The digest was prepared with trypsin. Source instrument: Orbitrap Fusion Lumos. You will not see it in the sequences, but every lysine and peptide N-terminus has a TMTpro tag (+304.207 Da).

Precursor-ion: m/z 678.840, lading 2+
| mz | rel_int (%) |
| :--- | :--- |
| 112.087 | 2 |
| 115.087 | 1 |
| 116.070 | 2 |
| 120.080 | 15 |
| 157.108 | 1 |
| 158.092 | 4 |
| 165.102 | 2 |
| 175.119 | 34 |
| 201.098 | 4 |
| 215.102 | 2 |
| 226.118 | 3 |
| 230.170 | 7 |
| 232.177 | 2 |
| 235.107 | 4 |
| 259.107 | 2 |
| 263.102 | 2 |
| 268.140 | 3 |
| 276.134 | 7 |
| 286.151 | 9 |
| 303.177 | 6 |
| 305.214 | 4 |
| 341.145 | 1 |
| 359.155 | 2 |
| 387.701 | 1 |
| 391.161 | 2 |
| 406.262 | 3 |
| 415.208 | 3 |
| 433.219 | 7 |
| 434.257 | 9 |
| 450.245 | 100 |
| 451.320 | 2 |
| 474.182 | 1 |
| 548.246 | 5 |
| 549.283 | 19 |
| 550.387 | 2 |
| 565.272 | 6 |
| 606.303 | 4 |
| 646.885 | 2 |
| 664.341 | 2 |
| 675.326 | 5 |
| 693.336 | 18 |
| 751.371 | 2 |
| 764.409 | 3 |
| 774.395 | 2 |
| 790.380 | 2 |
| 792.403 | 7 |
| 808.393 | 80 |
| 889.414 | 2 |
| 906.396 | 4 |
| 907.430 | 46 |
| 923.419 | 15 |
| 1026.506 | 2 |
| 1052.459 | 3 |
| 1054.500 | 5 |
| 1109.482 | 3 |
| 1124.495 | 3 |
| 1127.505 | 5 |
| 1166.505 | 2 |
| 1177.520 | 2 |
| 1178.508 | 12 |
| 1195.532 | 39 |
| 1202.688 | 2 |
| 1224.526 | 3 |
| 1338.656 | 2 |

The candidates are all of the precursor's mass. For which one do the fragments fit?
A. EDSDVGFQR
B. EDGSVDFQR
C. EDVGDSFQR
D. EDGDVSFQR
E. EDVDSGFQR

B, namely EDGSVDFQR. Matches (b and y ions) = 9 for A, 15 for B, 9 for C, 11 for D and 9 for E.

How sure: secure, 99%
Annotation: 175.119 [y1+], 303.177 [y2+], 450.245 [y3+], 565.272 [y4+], 664.341 [y5+], 751.371 [y6+], 808.393 [y7+], 923.419 [y8+], 434.257 [b1+], 549.283 [b2+], 606.303 [b3+], 693.336 [b4+], 792.403 [b5+], 907.430 [b6+], 1054.500 [b7+], 157.108 [y1-H2O+], 158.092 [y1-NH3+], 286.151 [y2-NH3+], 433.219 [y3-NH3+], 548.246 [y4-NH3+], 790.380 [y7-H2O+], 906.396 [y8-NH3+], 675.326 [b4-H2O+], 774.395 [b5-H2O+], 889.414 [b6-H2O+], 406.262 [a1+], 764.409 [a5+], 1026.506 [a7+], 215.102 [int VD], 235.107 [int DF-CO], 263.102 [int DF], 276.134 [int FQ], 359.155 [int DGSV], 391.161 [int DFQ], 112.087 [R-NH3 immonium], 120.080 [F immonium], 305.214 [tag ion]